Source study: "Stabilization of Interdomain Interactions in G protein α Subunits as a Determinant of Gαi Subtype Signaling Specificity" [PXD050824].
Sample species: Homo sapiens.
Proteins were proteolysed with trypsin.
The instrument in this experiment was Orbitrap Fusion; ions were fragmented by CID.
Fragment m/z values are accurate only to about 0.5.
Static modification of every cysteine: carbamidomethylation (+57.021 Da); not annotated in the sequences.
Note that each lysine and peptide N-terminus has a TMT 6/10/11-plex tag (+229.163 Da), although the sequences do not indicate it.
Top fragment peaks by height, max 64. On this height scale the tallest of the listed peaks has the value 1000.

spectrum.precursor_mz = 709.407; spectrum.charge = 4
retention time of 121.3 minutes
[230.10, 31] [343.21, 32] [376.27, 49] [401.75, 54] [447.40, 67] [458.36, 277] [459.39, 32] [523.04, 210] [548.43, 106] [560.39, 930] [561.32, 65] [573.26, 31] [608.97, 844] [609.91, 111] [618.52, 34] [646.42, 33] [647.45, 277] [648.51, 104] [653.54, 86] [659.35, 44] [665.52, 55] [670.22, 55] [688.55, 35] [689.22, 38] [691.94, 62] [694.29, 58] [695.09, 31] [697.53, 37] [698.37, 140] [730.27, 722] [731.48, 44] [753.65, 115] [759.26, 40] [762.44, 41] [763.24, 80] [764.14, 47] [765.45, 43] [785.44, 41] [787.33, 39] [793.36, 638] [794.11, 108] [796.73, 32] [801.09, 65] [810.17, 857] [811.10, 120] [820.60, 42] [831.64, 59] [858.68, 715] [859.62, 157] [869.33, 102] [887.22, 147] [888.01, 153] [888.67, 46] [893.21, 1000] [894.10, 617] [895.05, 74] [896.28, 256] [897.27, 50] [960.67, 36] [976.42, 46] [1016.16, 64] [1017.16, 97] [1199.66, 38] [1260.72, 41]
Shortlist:
- LDSTRLEGDLSLADKDVTAK: 99%
Formula: C114[13C]12H215N28[15N]3O41
Theoretical neutral mass: 2833.6005 Da
Intensity explained: 65%
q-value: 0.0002
From protein: Protein AHNAK2 (AHNAK2, Q8IVF2)
Position in protein: 4440-4459
Observed mass: 2833.599 Da
Order not shown by the fragments: S3-T4, G8-D9, S11-L12, A13-D14
Peak annotations: 343.21 -> b1 | 376.27 -> y1 | 401.75 -> b5^2 | 447.40 -> y2 | 458.36 -> b2 | 459.39 -> b2+i | 523.04 -> b7^2 | 548.43 -> y3 | 560.39 -> y6^2 | 608.97 -> b9^2 | 646.42 -> b4 | 647.45 -> y4 | 648.51 -> y4+i | 653.54 -> y8^2 | 665.52 -> b10^2 | 730.27 -> b16^3 | 753.65 -> y10^2 | 762.44 -> y5 | 765.45 -> b12^2 | 785.44 -> b5-17 | 793.36 -> y18^3 | 810.17 -> y11^2 | 858.68 -> b14^2 | 887.22 -> y13-18^2 | 896.28 -> y13^2 | 960.67 -> y14^2 | 1017.16 -> y15^2 | 1199.66 -> b9-17